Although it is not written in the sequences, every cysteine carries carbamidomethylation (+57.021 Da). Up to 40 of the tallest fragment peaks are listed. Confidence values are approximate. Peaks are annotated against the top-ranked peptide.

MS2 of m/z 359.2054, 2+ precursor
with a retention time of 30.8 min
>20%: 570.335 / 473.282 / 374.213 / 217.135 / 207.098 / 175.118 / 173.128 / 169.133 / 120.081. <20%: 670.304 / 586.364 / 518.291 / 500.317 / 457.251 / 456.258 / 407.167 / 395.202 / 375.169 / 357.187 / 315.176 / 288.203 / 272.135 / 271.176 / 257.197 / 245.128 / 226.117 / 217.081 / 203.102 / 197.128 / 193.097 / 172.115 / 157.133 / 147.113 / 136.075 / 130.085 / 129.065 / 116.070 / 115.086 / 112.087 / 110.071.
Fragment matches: 175.118 (y1+), 374.213 (y4+), 473.282 (y5+), 570.335 (y6+), 245.128 (b2+), 357.187 (y4-NH3+), 456.258 (y5-NH3+), 217.135 (a2+), 129.065 (internal GA), 169.133 (internal PV-CO), 197.128 (internal PV), 112.087 (imm(R-NH3)), 120.081 (imm(F))
Peptide: FPVGAAR (prob. 0.98)
Molecular formula: C33H52N10O8
Calculated monoisotopic mass: 716.3970 Da
Precursor error: -1.0 ppm
Bond coverage: 4 of 6
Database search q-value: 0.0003
Source protein: Lipoprotein (HMPREF9195_00934, A0AA87NRF3)
Protein positions: 168-174
Observed mass: 716.396 Da
Residues the ladder does not order: G4-A6

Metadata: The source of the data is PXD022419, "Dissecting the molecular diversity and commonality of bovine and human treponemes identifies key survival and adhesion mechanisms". The sample: material: cell pellet. Proteolytic enzyme: trypsin. Which instrument? Q Exactive.